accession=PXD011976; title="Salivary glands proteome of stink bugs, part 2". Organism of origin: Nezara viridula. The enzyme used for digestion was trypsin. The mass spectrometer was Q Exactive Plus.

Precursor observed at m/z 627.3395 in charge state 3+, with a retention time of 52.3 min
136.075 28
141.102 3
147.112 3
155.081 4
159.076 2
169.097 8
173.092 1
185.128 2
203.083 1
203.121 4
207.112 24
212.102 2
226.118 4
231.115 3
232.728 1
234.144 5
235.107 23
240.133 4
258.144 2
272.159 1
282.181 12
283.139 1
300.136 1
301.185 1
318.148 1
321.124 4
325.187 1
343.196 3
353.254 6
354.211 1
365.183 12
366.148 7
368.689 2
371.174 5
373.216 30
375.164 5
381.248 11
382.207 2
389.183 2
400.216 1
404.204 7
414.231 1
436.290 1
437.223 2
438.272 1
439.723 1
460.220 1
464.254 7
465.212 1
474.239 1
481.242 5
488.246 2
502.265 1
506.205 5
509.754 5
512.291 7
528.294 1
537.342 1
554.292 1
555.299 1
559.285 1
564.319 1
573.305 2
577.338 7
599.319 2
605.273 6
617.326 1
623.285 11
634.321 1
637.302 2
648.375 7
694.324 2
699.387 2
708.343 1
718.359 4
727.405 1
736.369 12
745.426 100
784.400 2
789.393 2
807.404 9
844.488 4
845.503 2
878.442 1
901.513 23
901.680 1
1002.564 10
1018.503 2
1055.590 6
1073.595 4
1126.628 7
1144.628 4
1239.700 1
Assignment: YAMVSAIAATGVPALVMSK
P(correct): 99%
Modifications: none; Mass error: +1.0 ppm; Intensity explained: 83%; Backbone bonds with an ion: 16 of 18; Protein match: Large ribosomal subunit protein uL4 C-terminal domain-containing protein (NEZAVI_LOCUS934, A0A9P0E3P1); Species: Nezara viridula; Precursor neutral mass: 1878.997 Da; Residues the ladder does not order: Y1-A2, S5-A6
Peak assignments: 136.075 (Imm-Y) | 141.102 (PA-CO internal) | 147.112 (y1) | 155.081 (AT-H2O internal) | 159.076 (SA internal) | 169.097 (PA internal) | 173.092 (AT internal) | 185.128 (AI internal) | 203.083 (AM internal) | 203.121 (MV-CO internal) | 207.112 (a2) | 231.115 (MV internal) | 234.144 (y2) | 235.107 (b2) | 240.133 (VSA-H2O internal) | 258.144 (VSA internal) | 272.159 (SAI internal) | 282.181 (PAL internal) | 300.136 (MVS-H2O internal) | 318.148 (MVS internal) | 325.187 (GVPA internal) | 343.196 (SAIA internal) | 365.183 (y3) | 366.148 (b3) | 373.216 (y7²⁺) | 381.248 (VPAL internal) | 389.183 (AMVS internal) | 437.223 (a4) | 464.254 (y4) | 465.212 (b4) | 512.291 (PALVM internal) | 528.294 (y11-H2O²⁺) | 577.338 (y5) | 599.319 (PALVMS internal) | 605.273 (b6-H2O) | 623.285 (b6) | 648.375 (y6) | 699.387 (y15-H2O²⁺) | 718.359 (b7-H2O) | 727.405 (y7-H2O) | 736.369 (b7) | 745.426 (y7) | 789.393 (b8-H2O) | 807.404 (b8) | 844.488 (y8) | 878.442 (b9) | 901.513 (y9) | 1002.564 (y10) | 1018.503 (b11-H2O) | 1055.590 (y11-H2O) | 1073.595 (y11) | 1126.628 (y12-H2O) | 1144.628 (y12) | 1239.700 (y13-H2O)